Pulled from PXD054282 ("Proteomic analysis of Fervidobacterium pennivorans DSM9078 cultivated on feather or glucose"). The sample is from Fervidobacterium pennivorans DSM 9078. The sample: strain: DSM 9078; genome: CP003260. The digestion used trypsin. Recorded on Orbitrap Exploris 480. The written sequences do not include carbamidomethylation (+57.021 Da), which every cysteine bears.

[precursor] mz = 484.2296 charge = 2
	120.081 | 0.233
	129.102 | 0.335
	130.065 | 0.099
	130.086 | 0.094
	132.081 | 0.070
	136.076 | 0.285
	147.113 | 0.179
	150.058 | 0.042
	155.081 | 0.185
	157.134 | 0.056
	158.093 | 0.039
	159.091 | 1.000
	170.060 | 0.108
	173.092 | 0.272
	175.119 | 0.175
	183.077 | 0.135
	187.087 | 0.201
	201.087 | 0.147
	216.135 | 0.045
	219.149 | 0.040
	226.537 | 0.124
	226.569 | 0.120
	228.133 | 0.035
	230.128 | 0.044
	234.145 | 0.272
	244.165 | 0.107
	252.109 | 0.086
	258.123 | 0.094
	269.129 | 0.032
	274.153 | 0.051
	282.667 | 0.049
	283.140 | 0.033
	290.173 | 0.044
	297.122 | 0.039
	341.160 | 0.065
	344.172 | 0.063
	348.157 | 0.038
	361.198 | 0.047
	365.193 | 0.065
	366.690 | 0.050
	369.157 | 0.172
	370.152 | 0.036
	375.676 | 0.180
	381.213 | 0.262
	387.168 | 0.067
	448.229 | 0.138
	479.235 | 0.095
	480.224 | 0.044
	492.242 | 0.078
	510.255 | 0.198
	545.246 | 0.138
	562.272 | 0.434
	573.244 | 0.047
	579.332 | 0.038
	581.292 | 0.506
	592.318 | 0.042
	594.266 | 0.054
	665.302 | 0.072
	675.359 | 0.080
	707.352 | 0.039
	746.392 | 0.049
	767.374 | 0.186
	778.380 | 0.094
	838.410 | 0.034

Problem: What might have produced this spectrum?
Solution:
* EAWAEFSK (confidence 99%)

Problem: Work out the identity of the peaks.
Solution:
159.091 → W immonium
581.292 → y5
129.102 → y1-H2O
234.145 → y2
173.092 → a2
381.213 → y3
120.081 → F immonium
510.255 → y4
767.374 → y6
375.676 → y6-NH3 2+
147.113 → y1
369.157 → b3-H2O
201.087 → b2
183.077 → b2-H2O
258.123 → int. AW
130.086 → y1-NH3
492.242 → y4-H2O
387.168 → b3
216.135 → y2-H2O
230.128 → int. AW-CO
348.157 → int. AEF
838.410 → y7